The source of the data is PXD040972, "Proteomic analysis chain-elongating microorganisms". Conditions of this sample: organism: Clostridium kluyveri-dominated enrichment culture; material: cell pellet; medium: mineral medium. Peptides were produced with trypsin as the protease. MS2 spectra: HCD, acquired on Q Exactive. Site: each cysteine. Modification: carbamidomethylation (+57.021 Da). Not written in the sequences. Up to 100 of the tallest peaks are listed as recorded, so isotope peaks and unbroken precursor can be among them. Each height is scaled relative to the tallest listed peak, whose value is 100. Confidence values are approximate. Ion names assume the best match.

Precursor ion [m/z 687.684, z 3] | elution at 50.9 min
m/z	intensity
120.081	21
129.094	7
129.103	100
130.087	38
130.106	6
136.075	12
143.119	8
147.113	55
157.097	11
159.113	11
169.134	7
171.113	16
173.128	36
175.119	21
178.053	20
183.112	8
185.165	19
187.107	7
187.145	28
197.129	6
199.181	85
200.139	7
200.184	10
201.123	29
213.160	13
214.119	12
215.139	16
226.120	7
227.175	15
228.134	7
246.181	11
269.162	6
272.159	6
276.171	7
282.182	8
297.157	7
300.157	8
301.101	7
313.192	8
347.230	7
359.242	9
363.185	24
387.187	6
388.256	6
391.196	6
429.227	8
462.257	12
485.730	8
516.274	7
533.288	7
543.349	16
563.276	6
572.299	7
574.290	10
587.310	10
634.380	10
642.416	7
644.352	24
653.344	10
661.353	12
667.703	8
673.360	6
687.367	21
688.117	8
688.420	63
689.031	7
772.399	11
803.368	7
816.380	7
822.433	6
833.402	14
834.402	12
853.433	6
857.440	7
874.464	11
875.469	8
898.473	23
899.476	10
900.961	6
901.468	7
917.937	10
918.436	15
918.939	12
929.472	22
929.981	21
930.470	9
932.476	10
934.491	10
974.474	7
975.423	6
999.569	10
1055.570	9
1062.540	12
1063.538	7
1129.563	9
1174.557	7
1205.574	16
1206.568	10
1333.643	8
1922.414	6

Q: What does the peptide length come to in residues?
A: 20 amino acid residues.

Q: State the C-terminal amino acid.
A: Lysine, written K.

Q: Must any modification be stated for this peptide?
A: No modification to report.

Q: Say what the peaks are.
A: 147.11: y1 +K; 363.19: y3 +SE; 462.26: y4 +V; 661.35: y6 +AQ; 833.40: y8 +GD; 932.48: y9 +V; 1205.57: y12 +GES; 1333.64: y13 +K; 917.94: y18++; 974.47: y19++ +I; 227.18: b2 +LI; 1129.56: b11; 129.10: y1-H2O; 130.09: y1-NH3; 572.30: y5-H2O; 816.38: y8-NH3; 199.18: a2; 130.11: y1-H2O M+1; 200.18: a2 M+1; 834.40: y8 M+1; 918.44: y18++ M+1; 918.94: y18++ M+2; 1206.57: y12 M+1

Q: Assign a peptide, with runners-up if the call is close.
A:
#1 LIEDSGLKGESVGDAQVSEK - 99%

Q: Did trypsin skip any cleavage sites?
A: missed=1; after K8.

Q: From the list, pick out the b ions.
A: b2 and b11.

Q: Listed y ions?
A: y1, y3, y4, y6, y8, y9, y12, y13, y18 and y19.

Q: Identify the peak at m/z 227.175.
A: The peak at m/z 227.175 is assigned to b2, which represents the first 2 residues (LI), charge 1+.